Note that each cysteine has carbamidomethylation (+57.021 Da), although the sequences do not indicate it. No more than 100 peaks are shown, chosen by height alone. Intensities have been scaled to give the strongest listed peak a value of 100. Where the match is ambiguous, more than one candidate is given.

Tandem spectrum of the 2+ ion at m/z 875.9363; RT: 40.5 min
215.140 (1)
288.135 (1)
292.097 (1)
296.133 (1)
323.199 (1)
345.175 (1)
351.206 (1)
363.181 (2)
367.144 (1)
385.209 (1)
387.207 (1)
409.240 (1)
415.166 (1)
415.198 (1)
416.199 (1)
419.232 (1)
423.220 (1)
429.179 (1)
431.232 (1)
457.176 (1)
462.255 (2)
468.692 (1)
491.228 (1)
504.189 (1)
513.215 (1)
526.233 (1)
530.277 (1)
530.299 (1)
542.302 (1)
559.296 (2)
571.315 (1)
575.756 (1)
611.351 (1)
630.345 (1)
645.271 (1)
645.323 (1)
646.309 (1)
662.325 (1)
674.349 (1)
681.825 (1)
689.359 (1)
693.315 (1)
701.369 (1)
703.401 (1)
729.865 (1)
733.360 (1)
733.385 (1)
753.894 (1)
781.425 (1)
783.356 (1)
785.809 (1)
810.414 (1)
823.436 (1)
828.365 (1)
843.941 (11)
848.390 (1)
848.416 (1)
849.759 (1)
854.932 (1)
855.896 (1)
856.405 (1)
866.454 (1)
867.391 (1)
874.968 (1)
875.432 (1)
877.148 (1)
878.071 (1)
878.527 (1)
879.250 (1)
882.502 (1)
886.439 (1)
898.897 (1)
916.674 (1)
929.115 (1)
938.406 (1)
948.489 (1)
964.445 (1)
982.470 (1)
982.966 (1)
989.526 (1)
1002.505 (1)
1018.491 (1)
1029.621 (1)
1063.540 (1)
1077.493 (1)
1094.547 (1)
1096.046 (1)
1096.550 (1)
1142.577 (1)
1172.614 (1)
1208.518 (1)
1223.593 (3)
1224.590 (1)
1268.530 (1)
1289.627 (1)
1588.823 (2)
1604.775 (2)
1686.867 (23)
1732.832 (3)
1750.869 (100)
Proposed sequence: PM[+15.9949]AVIEFVDRDVSEK (0.90)
PTMs: oxidation on M2; Intensity explained: 62%; Bonds covered: 9 of 14; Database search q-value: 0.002; Protein: Large ribosomal subunit protein bL17 (rplQ, B8H4G0); Protein positions: 109-123; Organism: Caulobacter vibrioides; Precursor neutral mass: 1749.858 Da; Termini: one end was not made by the enzyme; Residues whose order the peaks leave open: P1-M2, A3-V4, F7-V8, R10-D11, S13-E14
Annotated peaks: y(3)+ at 363.181 | y(4)+ at 462.255 | y(6)+ at 733.385 | y(7)+ at 848.416 | y(9)+ at 1094.547 | y(10)+ at 1223.593 | y(13)++ at 753.894 | b(4)+ at 415.198 | b(9)+ at 1018.491 | b(11)+ at 1289.627 | b(11)++ at 645.323 | b(14)+ at 1604.775 | y(3)-H2O+ at 345.175 | b(4)-CH4SO+ at 351.206 | b(13)-NH3++ at 729.865 | a(3)+ at 288.135 | a(4)+ at 387.207 | precursor-CH4SO++ at 843.941 | precursor+ at 1750.869 | b(4)+ isotope at 416.199 | y(10)+ isotope at 1224.590

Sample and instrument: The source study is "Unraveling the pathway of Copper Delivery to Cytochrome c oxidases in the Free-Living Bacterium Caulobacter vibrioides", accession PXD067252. Organism(s): Caulobacter vibrioides NA1000. The study examines how Caulobacter vibrioides delivers copper to its aa3-type and cbb3-type cytochrome c oxidases, including the roles of the FixI ATPase, the PccA chaperone, CtaG and the outer membrane receptor TccA. Label-free proteomics compared whole-cell proteomes of wild type and Cu-trafficking or oxidase mutants, and of cells grown aerobically or microaerobically in PYE medium. Experimental condition: strain: NA1000; material: whole cells. Digestion enzyme: trypsin. Spectra from timsTOF Pro.